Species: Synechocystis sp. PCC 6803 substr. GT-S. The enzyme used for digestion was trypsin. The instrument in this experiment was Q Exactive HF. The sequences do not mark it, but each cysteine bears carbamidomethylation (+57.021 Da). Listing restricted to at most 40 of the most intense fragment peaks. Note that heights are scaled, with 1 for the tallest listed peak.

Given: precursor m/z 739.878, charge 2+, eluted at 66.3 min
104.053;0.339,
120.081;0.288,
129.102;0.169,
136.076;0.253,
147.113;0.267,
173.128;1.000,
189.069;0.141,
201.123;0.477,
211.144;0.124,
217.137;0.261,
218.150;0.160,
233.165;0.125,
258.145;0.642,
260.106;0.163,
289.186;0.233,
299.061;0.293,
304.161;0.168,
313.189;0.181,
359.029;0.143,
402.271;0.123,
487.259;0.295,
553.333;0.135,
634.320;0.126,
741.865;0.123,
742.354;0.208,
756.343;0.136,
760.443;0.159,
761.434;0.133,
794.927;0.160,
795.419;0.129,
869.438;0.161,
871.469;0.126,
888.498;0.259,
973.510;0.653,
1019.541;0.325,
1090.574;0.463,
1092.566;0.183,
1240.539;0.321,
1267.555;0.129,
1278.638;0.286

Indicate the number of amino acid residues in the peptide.
14 amino acid residues.

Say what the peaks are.
immonium M 104.053; y1-H2O 129.102; y1 147.113; a2 173.128; internal GM 189.069; b2 201.123; y2 218.150; b3 258.145; internal MQ 260.106; y3 289.186; y4 402.271; y7 760.443; y8-NH3 871.469; y8 888.498; y9 1019.541; y10 1090.574; y12 1278.638

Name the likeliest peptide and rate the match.
SIGMAMQNLMLAAK (confident)

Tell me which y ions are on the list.
y1, y2, y3, y4, y7, y8, y9, y10 and y12.

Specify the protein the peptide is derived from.
Protein DrgA (drgA, Q55233), residues 127 to 140.